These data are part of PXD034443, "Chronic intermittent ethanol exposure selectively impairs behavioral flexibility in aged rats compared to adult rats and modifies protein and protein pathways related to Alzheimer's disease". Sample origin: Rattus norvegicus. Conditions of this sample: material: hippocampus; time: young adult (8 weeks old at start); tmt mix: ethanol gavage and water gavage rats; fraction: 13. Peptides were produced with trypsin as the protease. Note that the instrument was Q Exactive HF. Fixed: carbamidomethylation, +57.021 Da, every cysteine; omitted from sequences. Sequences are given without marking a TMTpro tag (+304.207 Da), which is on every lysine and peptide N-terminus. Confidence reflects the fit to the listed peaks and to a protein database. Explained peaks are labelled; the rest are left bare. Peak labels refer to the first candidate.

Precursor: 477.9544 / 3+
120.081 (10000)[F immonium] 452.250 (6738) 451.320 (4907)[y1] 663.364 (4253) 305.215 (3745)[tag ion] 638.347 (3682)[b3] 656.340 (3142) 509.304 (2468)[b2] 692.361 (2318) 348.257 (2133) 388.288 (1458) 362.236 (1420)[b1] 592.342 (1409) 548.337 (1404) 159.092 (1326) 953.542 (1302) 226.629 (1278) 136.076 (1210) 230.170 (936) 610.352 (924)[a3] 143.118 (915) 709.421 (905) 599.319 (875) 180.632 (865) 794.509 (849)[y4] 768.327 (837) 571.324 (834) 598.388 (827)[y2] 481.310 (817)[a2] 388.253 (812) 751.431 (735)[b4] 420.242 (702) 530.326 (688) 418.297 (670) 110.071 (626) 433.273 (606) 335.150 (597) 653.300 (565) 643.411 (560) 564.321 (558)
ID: GFELT[Dehydrated]FK [90%]
Formula: C57[13C]14H108N10[15N]4O16
Share of listed intensity explained: 43%
Backbone bonds with an ion: 6 of 6
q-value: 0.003
Measured neutral mass: 1430.841 Da